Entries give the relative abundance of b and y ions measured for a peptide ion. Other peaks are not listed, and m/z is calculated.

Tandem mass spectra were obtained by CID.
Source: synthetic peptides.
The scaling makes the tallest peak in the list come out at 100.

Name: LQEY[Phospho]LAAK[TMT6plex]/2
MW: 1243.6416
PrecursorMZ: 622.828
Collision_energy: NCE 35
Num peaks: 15
242.150 15 b(2)
371.193 7 b(3)
376.276 99 y(1)
437.735 2 y(5)²⁺
447.313 100 y(2)
502.257 24 y(6)²⁺
518.350 62 y(3)
566.286 12 y(7)²⁺
614.222 84 b(4)
631.434 30 y(4)
727.306 34 b(5)
798.343 45 b(6)
869.380 40 b(7)
874.464 26 y(5)
1003.506 30 y(6)

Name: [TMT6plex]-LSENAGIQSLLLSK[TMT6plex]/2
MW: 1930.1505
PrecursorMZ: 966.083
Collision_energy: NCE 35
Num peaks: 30
343.254 30 b(1)
376.276 45 y(1)
430.286 23 b(2)
463.308 98 y(2)
559.329 48 b(3)
565.871 6 y(8)²⁺
576.392 96 y(3)
594.382 1 y(9)²⁺
673.372 67 b(4)
686.922 2 y(11)²⁺
689.476 84 y(4)
744.409 61 b(5)
794.959 2 y(13)²⁺
801.430 75 b(6)
802.560 53 y(5)
889.592 82 y(6)
914.514 100 b(7)
1017.651 89 y(7)
1042.573 67 b(8)
1129.605 33 b(9)
1130.735 30 y(8)
1187.756 89 y(9)
1242.689 63 b(10)
1258.793 44 y(10)
1355.773 100 b(11)
1372.836 64 y(11)
1468.857 80 b(12)
1501.879 13 y(12)
1555.889 34 b(13)
1588.911 73 y(13)

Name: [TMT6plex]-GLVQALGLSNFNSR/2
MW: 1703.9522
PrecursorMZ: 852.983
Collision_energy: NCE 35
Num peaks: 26
262.151 2 y(2)
287.192 24 b(1)
376.194 4 y(3)
400.276 60 b(2)
499.344 61 b(3)
523.262 8 y(4)
603.815 3 y(11)²⁺
627.403 83 b(4)
637.305 13 y(5)
698.440 86 b(5)
724.337 40 y(6)
811.524 85 b(6)
837.421 19 y(7)
868.545 45 b(7)
894.443 100 y(8)
981.629 42 b(8)
1007.527 61 y(9)
1068.661 17 b(9)
1078.564 69 y(10)
1182.704 12 b(10)
1206.623 81 y(11)
1305.691 46 y(12)
1329.773 11 b(11)
1418.775 10 y(13)
1443.816 8 b(12)
1530.848 12 b(13)

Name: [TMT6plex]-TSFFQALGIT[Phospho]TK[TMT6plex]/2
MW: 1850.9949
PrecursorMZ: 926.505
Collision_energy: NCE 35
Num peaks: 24
331.218 4 b(1)
376.276 31 y(1)
418.250 8 b(2)
477.323 100 y(2)
565.318 16 b(3)
570.815 1 y(8)²⁺
658.337 9 y(3)
712.387 36 b(4)
761.399 1 y(11)²⁺
771.422 6 y(4)
828.443 41 y(5)
840.445 51 b(5)
911.482 45 b(6)
941.527 11 y(6)
1012.564 19 y(7)
1024.567 77 b(7)
1081.588 32 b(8)
1140.623 2 y(8)
1194.672 52 b(9)
1287.691 7 y(9)
1375.686 2 b(10)
1434.760 4 y(10)
1476.734 2 b(11)
1521.792 5 y(11)

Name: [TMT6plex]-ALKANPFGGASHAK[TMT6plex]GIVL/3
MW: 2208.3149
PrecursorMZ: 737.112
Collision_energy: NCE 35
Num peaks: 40
301.207 2 b(1)
401.276 1 y(4)
412.763 3 b(6)²⁺
414.291 3 b(2)
483.819 4 y(7)²⁺
486.297 2 b(7)²⁺
514.808 7 b(8)²⁺
527.335 4 y(8)²⁺
542.386 11 b(3)
543.319 5 b(9)²⁺
578.837 3 b(10)²⁺
591.364 4 y(10)²⁺
613.423 7 b(4)
619.875 5 y(11)²⁺
622.353 49 b(11)²⁺
690.883 15 b(12)²⁺
693.409 100 y(12)²⁺
726.401 34 b(13)²⁺
727.466 23 b(5)
741.935 3 y(13)²⁺
758.534 15 y(5)
798.957 1 y(14)²⁺
824.519 2 b(6)
829.571 17 y(6)
834.475 4 y(15)²⁺
898.523 7 y(16)²⁺
905.030 5 b(14)²⁺
933.541 4 b(15)²⁺
955.065 3 y(17)²⁺
966.630 7 y(7)
971.588 2 b(7)
990.083 6 b(16)²⁺
1028.609 5 b(8)
1039.617 1 b(17)²⁺
1053.662 5 y(8)
1085.630 1 b(9)
1156.668 4 b(10)
1238.742 2 y(11)
1243.700 4 b(11)
1482.863 1 y(13)